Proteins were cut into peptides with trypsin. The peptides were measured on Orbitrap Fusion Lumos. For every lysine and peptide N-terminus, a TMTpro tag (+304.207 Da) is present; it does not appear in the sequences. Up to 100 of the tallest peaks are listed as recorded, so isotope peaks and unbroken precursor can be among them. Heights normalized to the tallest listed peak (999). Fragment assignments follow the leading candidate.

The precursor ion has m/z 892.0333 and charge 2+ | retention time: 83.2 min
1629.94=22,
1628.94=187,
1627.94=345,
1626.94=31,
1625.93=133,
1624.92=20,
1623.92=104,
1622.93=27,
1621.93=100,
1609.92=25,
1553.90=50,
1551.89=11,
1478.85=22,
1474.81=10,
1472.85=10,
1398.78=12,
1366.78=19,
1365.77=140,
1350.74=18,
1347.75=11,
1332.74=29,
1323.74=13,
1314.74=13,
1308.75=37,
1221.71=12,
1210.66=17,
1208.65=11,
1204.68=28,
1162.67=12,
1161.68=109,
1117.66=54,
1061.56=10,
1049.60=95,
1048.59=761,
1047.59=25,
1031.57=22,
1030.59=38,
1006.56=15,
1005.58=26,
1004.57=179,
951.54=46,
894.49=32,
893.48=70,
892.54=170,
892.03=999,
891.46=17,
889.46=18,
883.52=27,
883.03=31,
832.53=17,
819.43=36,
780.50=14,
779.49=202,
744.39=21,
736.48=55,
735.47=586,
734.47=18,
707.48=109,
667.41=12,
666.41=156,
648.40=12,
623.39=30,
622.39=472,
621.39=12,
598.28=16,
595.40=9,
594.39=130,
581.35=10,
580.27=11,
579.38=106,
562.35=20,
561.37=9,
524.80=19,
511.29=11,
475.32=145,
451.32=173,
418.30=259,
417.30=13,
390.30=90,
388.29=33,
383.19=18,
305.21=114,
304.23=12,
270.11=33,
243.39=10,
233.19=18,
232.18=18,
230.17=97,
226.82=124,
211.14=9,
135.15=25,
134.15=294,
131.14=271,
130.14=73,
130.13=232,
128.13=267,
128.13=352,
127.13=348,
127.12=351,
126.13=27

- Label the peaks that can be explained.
  451.32	y1 +K
579.38	y2 +Q
666.41	y3 +S
779.49	y4 +L
951.54	y6 +GD
1048.59	y7 +P
524.80	y7++
1161.68	y8 +L
581.35	y8++
1308.75	y9 +F
1365.77	y10 +G
418.30	b1 +L
475.32	b2 +G
622.39	b3 +F
735.47	b4 +L
832.53	b5 +P
1004.57	b7 +GD
1117.66	b8 +L
1204.68	b9 +S
1332.74	b10 +Q
561.37	y2-H2O
562.35	y2-NH3
648.40	y3-H2O
1030.59	y7-H2O
1031.57	y7-NH3
1347.75	y10-H2O
1314.74	b10-H2O
390.30	a1
594.39	a3
707.48	a4
883.03	p-H2O++
883.52	p-NH3++
892.03	p++
211.14	internal-LP
270.11	internal-PGD
383.19	internal-LPGD
598.28	internal-PGDLSQ
305.21	whole tag
126.13	reporter ion
127.12	reporter ion
127.13	reporter ion
128.13	reporter ion
128.13	reporter ion
130.13	reporter ion
130.14	reporter ion
131.14	reporter ion
134.15	reporter ion
135.15	reporter ion
595.40	a3 isotope
623.39	b3 isotope
667.41	y3 isotope
736.48	b4 isotope
780.50	y4 isotope
892.54	p++ isotope
1005.58	b7 isotope
1049.60	y7 isotope
1366.78	y10 isotope

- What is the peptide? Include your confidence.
  LGFLPGDLSQK
Est. probability: 0.99
Lower-ranked matches: none found

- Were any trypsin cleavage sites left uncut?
  Missed cleavages: none.